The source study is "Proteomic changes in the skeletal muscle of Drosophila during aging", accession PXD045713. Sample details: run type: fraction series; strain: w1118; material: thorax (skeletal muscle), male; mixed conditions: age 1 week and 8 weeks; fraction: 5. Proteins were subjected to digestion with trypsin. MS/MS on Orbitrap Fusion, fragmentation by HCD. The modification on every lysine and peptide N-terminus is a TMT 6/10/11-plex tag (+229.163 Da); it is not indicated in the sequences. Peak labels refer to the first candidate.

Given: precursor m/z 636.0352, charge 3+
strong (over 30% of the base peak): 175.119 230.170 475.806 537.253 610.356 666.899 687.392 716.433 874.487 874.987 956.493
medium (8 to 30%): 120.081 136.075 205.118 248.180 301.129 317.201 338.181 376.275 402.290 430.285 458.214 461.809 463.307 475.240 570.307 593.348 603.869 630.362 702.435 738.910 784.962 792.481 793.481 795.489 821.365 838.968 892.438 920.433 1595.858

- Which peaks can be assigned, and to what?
  175.12	y(1)
338.18	y(2)
475.24	y(3)
687.39	y(5)
956.49	y(8)
738.91	y(10)++
317.20	b(1)
430.29	b(2)
593.35	b(3)
475.81	b(4)++
610.36	b(7)++
666.90	b(8)++
716.43	b(9)++
784.96	b(10)++
458.21	y(3)-NH3
402.29	a(2)
630.36	prec-NH3+++
301.13	int(HY)
136.08	Y immonium
230.17	intact tag

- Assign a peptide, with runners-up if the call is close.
  1. SIYKPGDLVHYR (99%)

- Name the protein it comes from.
  TEP1-F (Tep3, Q9NFV6), residues 131 to 142.

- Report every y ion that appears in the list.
  y1, y2, y3, y5, y8 and y10.

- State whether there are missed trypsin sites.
  None present.